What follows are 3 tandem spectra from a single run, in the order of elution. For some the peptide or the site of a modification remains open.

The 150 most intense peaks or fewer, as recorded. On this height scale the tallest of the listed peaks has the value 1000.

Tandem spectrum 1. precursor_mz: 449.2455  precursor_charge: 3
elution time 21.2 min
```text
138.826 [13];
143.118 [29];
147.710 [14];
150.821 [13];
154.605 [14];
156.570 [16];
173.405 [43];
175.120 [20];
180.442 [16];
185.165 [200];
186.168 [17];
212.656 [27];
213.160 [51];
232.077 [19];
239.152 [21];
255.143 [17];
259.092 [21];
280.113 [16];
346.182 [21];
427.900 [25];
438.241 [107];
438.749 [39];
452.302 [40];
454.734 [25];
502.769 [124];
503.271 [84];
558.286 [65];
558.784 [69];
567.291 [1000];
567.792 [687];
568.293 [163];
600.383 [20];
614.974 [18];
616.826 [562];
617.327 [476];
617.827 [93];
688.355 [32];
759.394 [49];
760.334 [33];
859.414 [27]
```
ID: IVEEVANRYPR
Confidence in the match: secure
Formula: C59H96N18O18
Calculated monoisotopic mass: 1344.7150 Da
Share of listed intensity explained: 86%
Species: Ferrimicrobium acidiphilum
Assignments:
- y1+, 175.120
- a2+, 185.165
- a2+ M+1, 186.168
- b2+, 213.160
- y2-NH3+, 255.143
- internal-EE, 259.092
- y8++, 502.769
- y8++ M+1, 503.271
- y9-H2O++, 558.286
- y9-H2O++ M+1, 558.784
- y9++, 567.291
- y9++ M+1, 567.792
- y9++ M+2, 568.293
- y10++, 616.826
- y10++ M+1, 617.327
- y10++ M+2, 617.827
- y5-NH3+, 688.355
- y6-NH3+, 759.394

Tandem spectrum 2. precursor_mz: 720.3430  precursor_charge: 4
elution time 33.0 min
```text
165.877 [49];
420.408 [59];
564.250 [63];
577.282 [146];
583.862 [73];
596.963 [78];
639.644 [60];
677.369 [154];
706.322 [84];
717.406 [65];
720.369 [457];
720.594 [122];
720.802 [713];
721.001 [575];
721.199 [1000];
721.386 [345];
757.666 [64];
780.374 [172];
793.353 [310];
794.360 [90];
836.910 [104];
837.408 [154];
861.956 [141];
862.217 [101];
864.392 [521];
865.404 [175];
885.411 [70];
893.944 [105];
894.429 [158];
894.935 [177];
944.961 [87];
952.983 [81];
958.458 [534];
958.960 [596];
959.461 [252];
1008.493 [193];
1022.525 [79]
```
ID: LEETELHQ[Deamidated]IHDVNLNEVASEC[Carbamidomethyl]IER
Confidence in the match: uncertain
Alternatives: LEETELHQIHDVN[Deamidated]LNEVASEC[Carbamidomethyl]IER - outside chance
The peaks do not settle the modification site.
Assignments, assuming the first:
- y4+, 577.282
- y5+, 706.322
- b13++, 780.374
- y6+, 793.353
- y6+ M+1, 794.360
- b14++, 836.910
- b14++ M+1, 837.408
- y7+, 864.392
- b15++, 893.944
- b16++, 958.458
- b16++ M+1, 958.960
- b16++ M+2, 959.461

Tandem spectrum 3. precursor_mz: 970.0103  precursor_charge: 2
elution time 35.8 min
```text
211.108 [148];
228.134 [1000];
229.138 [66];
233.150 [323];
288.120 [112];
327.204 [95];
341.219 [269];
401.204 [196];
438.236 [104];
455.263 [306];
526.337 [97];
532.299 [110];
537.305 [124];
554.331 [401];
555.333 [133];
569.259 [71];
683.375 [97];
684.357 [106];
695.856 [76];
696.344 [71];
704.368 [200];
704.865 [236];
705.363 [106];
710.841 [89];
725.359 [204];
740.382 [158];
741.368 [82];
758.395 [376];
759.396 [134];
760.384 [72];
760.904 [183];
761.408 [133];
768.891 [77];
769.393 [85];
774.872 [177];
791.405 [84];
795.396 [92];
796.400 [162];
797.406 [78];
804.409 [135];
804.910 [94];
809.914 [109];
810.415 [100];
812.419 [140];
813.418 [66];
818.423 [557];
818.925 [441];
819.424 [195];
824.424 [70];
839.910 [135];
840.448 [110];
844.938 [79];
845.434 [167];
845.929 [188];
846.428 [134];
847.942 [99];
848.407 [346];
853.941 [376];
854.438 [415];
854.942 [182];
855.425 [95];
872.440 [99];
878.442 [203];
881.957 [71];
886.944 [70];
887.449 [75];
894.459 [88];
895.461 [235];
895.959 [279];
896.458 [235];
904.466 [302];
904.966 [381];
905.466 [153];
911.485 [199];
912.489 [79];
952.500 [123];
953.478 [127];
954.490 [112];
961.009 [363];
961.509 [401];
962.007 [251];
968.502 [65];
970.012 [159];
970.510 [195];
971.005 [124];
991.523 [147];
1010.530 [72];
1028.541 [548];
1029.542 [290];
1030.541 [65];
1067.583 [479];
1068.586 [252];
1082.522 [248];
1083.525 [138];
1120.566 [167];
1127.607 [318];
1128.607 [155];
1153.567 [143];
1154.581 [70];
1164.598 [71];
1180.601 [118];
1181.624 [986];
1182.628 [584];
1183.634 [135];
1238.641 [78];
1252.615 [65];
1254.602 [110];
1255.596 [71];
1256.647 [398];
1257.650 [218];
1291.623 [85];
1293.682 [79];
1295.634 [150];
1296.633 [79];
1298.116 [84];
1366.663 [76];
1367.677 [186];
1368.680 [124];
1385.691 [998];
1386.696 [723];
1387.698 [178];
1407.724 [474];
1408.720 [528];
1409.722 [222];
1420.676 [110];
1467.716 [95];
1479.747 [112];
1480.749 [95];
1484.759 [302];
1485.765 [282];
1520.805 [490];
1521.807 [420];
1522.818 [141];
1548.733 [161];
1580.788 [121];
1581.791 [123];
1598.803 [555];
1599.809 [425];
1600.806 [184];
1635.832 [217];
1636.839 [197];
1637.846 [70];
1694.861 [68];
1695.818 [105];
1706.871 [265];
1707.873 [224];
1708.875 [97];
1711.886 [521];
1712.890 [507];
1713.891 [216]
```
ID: VQLNVEEVRNPELDATL
Confidence in the match: secure
Formula: C83H139N23O30
Calculated monoisotopic mass: 1938.0058 Da
Share of listed intensity explained: 82%
Species: Ferrimicrobium acidiphilum
Assignments:
- b2-NH3+, 211.108
- b2+, 228.134
- b2+ M+1, 229.138
- y2+, 233.150
- internal-DAT, 288.120
- internal-LNV, 327.204
- b3+, 341.219
- y4-H2O+, 401.204
- b4-NH3+, 438.236
- b4+, 455.263
- a5+, 526.337
- y5+, 532.299
- b5-NH3+, 537.305
- b5+, 554.331
- b5+ M+1, 555.333
- b6+, 683.375
- b12-NH3++, 695.856
- b12++, 704.368
- b12++ M+1, 704.865
- b12++ M+2, 705.363
- y7-H2O+, 740.382
- y7+, 758.395
- y7+ M+1, 759.396
- b13++, 760.904
- b13++ M+1, 761.408
- b7-NH3+, 795.396
- b14-NH3++, 809.914
- b14-NH3++ M+1, 810.415
- b7+, 812.419
- b7+ M+1, 813.418
- b14++, 818.423
- b14++ M+1, 818.925
- b14++ M+2, 819.424
- b15-H2O++, 844.938
- b15-NH3++, 845.434
- b15-NH3++ M+1, 845.929
- b15-NH3++ M+2, 846.428
- y15-NH3++, 847.942
- b15++, 853.941
- b15++ M+1, 854.438
- b15++ M+2, 854.942
- y8+, 872.440
- b8-NH3+, 894.459
- b16-H2O++, 895.461
- b16-H2O++ M+1, 895.959
- b16-H2O++ M+2, 896.458
- b16++, 904.466
- b16++ M+1, 904.966
- b16++ M+2, 905.466
- b8+, 911.485
- b8+ M+1, 912.489
- precursor-H2O++, 961.009
- precursor-H2O++ M+1, 961.509
- precursor-H2O++ M+2, 962.007
- precursor++, 970.012
- precursor++ M+1, 970.510
- precursor++ M+2, 971.005
- y9-H2O+, 1010.530
- y9+, 1028.541
- y9+ M+1, 1029.542
- y9+ M+2, 1030.541
- b9+, 1067.583
- b9+ M+1, 1068.586
- y10+, 1127.607
- y10+ M+1, 1128.607
- b10-NH3+, 1164.598
- b10+, 1181.624
- b10+ M+1, 1182.628
- b10+ M+2, 1183.634
- y11-H2O+, 1238.641
- y11+, 1256.647
- y11+ M+1, 1257.650
- y12-H2O+, 1367.677
- y12-H2O+ M+1, 1368.680
- y12+, 1385.691
- y12+ M+1, 1386.696
- y12+ M+2, 1387.698
- b12+, 1407.724
- b12+ M+1, 1408.720
- b12+ M+2, 1409.722
- y13+, 1484.759
- y13+ M+1, 1485.765
- b13+, 1520.805
- b13+ M+1, 1521.807
- b13+ M+2, 1522.818
- y14-H2O+, 1580.788
- y14-H2O+ M+1, 1581.791
- y14+, 1598.803
- y14+ M+1, 1599.809
- y14+ M+2, 1600.806
- b14+, 1635.832
- b14+ M+1, 1636.839
- b14+ M+2, 1637.846
- y15-NH3+, 1694.861
- b15+, 1706.871
- b15+ M+1, 1707.873
- b15+ M+2, 1708.875
- y15+, 1711.886
- y15+ M+1, 1712.890
- y15+ M+2, 1713.891

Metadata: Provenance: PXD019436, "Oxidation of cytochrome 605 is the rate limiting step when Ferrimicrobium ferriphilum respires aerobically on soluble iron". Sample organism: Ferrimicrobium acidiphilum DSM 19497. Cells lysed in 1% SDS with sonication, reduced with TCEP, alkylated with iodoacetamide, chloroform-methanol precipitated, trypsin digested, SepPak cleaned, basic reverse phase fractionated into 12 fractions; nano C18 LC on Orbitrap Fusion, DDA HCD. Sample conditions: strain: DSM 19497; material: cells. Digest: trypsin. Tandem mass spectra were obtained on Orbitrap Fusion by means of HCD fragmentation.